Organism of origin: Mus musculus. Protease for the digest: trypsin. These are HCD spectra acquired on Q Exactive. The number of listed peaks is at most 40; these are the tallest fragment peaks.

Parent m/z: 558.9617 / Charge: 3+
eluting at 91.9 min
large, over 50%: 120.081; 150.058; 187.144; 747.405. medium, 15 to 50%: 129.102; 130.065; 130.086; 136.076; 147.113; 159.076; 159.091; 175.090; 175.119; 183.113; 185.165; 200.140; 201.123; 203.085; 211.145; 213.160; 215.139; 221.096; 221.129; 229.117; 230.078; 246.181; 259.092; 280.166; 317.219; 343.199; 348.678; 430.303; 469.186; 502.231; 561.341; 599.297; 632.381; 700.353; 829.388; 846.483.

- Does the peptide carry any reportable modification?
  Modifications to report: none.

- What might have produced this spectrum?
  TLQVEEEVDAMLAVK
Assignment confidence: secure, 99%

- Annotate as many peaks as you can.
  m/z 147.113: y1
m/z 246.181: y2
m/z 317.219: y3
m/z 430.303: y4
m/z 561.341: y5
m/z 632.381: y6
m/z 747.405: y7
m/z 846.483: y8
m/z 215.139: b2
m/z 343.199: b3
m/z 700.353: b6
m/z 829.388: b7
m/z 129.102: y1-18
m/z 130.086: y1-17
m/z 187.144: a2
m/z 175.090: int(AM-28)
m/z 201.123: int(VE-28)
m/z 203.085: int(AM)
m/z 229.117: int(VE)
m/z 259.092: int(EE)

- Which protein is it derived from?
  Synaptotagmin-1 (Syt1, P46096), residues 406 to 420.